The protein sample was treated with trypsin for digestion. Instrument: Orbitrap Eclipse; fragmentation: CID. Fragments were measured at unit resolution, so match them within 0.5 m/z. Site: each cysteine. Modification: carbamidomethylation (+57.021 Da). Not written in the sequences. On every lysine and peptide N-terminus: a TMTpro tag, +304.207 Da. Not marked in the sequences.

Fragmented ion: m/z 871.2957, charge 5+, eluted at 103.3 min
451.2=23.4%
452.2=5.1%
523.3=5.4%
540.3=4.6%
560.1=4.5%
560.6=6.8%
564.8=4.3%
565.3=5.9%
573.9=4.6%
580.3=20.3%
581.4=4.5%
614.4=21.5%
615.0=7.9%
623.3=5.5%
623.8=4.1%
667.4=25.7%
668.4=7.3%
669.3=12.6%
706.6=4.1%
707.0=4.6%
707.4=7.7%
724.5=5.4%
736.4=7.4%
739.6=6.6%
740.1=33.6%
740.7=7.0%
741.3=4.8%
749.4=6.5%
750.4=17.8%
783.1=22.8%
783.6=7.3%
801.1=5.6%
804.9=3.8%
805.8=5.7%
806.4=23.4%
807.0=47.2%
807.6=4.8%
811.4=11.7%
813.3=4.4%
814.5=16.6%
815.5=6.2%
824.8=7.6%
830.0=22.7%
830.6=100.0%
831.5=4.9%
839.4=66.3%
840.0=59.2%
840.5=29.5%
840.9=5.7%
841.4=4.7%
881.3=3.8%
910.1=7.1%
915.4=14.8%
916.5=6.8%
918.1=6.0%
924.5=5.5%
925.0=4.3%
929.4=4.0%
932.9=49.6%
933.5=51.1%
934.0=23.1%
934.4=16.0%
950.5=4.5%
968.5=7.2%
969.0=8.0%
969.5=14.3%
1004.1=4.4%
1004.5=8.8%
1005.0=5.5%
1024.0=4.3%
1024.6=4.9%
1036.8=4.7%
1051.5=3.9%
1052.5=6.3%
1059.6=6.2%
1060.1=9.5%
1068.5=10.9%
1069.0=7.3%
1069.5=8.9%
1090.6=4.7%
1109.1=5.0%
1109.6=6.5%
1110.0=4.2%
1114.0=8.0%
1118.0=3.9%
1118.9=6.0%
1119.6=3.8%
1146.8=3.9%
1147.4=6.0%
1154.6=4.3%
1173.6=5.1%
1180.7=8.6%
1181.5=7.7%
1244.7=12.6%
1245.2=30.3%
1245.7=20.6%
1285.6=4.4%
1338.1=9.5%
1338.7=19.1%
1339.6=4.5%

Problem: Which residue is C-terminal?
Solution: K = lysine.

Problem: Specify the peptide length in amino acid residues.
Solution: A total of 36 residues.

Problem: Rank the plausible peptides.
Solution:
1. VSSGTPVITVKPNSAAVEAAPAAGAVEALAVTFSEK [99%]

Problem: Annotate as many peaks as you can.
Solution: y1 451.2, y2 580.3, y3 667.4, y4 814.5, y5 915.4, y16 2+ 933.5, y18 2+ 1004.5, y25 2+ 1338.1, b5 736.4, b10 1245.7, b11 2+ 839.4, b20 2+ 1245.2, y19 2+ or y7-NH3 1068.5, y1 iso1 452.2, y2 iso1 581.4, y3 iso1 668.4, y5 iso1 916.5